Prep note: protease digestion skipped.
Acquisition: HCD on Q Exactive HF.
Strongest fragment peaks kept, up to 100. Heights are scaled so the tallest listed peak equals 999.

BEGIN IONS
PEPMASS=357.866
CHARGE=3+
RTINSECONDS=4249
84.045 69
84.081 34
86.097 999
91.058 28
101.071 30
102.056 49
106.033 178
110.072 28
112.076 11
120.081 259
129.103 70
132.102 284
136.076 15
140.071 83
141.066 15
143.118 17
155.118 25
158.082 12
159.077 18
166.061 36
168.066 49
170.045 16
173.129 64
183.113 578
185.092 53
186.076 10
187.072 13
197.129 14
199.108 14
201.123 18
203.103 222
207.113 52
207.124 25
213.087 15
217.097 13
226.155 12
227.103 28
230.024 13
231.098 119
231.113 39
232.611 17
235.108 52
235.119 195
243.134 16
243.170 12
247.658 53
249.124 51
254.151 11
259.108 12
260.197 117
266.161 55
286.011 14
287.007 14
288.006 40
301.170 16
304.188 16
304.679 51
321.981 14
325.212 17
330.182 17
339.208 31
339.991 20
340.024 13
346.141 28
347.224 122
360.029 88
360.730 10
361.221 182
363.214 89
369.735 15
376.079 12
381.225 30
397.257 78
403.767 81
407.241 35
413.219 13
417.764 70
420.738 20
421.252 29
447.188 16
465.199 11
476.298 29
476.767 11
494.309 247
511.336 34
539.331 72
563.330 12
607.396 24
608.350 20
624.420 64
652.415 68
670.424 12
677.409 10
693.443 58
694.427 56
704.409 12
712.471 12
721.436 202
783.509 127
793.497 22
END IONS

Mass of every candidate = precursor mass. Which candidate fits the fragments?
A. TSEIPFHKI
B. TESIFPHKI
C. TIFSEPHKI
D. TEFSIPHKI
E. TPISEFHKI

TEFSIPHKI, labeled D. Matched b and y ions stand at 3 for A, 7 for B, 5 for C, 10 for D and 4 for E.

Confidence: very strong, 99%
Explained peaks: 132.102 y1 | 260.197 y2 | 397.257 y3 | 494.309 y4 | 247.658 y4++ | 607.396 y5 | 694.427 y6 | 421.252 y7++ | 231.098 b2 | 465.199 b4 | 243.170 y2-NH3 | 476.298 y4-H2O | 476.767 y8-H2O++ | 213.087 b2-H2O | 447.188 b4-H2O | 203.103 a2 | 173.129 int. SI-CO | 183.113 int. SI-H2O | 201.123 int. SI | 207.113 int. FS-CO | 207.124 int. PH-CO | 217.097 int. FS-H2O | 235.108 int. FS | 235.119 int. PH | 266.161 int. HK | 363.214 int. PHK | 84.045 imm. E-H2O | 84.081 imm. K-NH3 | 86.097 imm. L/I | 102.056 imm. E | 110.072 imm. H | 120.081 imm. F